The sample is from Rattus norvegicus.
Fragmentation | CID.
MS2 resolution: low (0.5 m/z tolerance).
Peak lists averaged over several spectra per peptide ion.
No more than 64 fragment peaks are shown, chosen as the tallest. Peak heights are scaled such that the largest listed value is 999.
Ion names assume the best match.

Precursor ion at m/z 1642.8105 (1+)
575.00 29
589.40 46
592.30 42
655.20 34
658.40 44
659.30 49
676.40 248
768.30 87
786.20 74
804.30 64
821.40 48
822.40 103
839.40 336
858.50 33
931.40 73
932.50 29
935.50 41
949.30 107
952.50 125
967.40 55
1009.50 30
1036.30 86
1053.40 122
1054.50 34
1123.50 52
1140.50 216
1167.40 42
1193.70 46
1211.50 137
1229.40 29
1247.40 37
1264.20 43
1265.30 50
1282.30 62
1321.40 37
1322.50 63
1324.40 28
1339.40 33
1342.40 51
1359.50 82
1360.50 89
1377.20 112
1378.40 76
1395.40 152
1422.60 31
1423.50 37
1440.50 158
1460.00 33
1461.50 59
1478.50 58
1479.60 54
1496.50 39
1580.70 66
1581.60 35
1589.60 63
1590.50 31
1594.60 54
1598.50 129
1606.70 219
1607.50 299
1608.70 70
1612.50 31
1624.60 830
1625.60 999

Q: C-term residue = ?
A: It is lysine (K).

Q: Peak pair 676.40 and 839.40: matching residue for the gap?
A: gap=163.00; residue=tyrosine (Y); residue mass=163.06

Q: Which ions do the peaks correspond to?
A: 676.40 is y6; 839.40 is y7 +Y; 952.50 is y8 +L; 1053.40 is y9 +T; 1211.50 is y11 +AS; 1440.50 is y13 +TQ; 1395.40 is b13; 822.40 is y7-NH3; 949.30 is b9-H2O; 1036.30 is b10-H2O; 1140.50 is y10 or a11; 1624.60 is precursor-H2O; 1625.60 is precursor-NH3; 1054.50 is y9 M+1

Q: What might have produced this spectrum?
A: MATQASTLYSNNITK
Confidence in the match: 99%
Other possibilities: n/a